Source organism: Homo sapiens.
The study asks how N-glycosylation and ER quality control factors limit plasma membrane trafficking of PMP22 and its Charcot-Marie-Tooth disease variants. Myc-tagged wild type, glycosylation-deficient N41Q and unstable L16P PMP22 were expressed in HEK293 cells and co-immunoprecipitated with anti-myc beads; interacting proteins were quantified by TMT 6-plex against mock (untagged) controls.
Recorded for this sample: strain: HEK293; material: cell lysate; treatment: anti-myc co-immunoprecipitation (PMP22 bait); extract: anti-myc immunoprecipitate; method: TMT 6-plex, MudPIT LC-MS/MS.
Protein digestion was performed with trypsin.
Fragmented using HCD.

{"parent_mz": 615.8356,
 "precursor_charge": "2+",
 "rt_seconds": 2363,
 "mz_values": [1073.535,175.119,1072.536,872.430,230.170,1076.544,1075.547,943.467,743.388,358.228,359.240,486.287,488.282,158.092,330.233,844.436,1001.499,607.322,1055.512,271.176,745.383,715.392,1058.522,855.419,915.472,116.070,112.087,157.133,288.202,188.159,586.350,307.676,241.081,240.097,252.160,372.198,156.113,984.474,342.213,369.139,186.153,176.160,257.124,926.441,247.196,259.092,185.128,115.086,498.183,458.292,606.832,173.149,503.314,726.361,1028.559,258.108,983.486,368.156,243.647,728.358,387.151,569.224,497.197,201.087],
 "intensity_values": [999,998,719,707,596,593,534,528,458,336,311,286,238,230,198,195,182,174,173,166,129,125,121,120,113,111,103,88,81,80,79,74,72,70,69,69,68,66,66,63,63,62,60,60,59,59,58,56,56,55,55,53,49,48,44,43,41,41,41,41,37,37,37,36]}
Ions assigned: 175.12 (y1); 288.20 (y2); 359.24 (y3); 488.28 (y4); 745.38 (y6); 358.23 (b1); 486.29 (b2); 743.39 (b4); 872.43 (b5); 943.47 (b6); 158.09 (y1-NH3); 271.18 (y2-NH3); 342.21 (y3-NH3); 728.36 (y6-NH3); 726.36 (b4-NH3); 926.44 (b6-NH3); 330.23 (a1); 458.29 (a2); 586.35 (a3); 715.39 (a4); 844.44 (a5); 915.47 (a6); 606.83 (parent-H2O 2+); 607.32 (parent-NH3 2+); 157.13 (AL-CO internal); 185.13 (AL internal); 201.09 (EA internal); 240.10 (QE-H2O internal); 241.08 (EE-H2O internal); 257.12 (QQ internal); 258.11 (QE internal); 259.09 (EE internal); 369.14 (QEE-H2O internal); 387.15 (QEE internal); 112.09 (immonium R-NH3); 230.17 (intact tag)
Possible sequences:
1. [TMT6plex]-QQQEEALR	99%
Modified residues: a TMT 6/10/11-plex tag on the N-terminus
Molecular formula: C48[13C]4H88N15[15N]O18
Theoretical neutral mass: 1229.6567 Da
Mass error: -0.0 ppm
Cleavages seen: 6 of 7
Source protein: GRB10-interacting GYF protein 2 (GIGYF2, Q6Y7W6)
Neutral mass: 1229.657 Da
Order not shown by the fragments: Q3-E4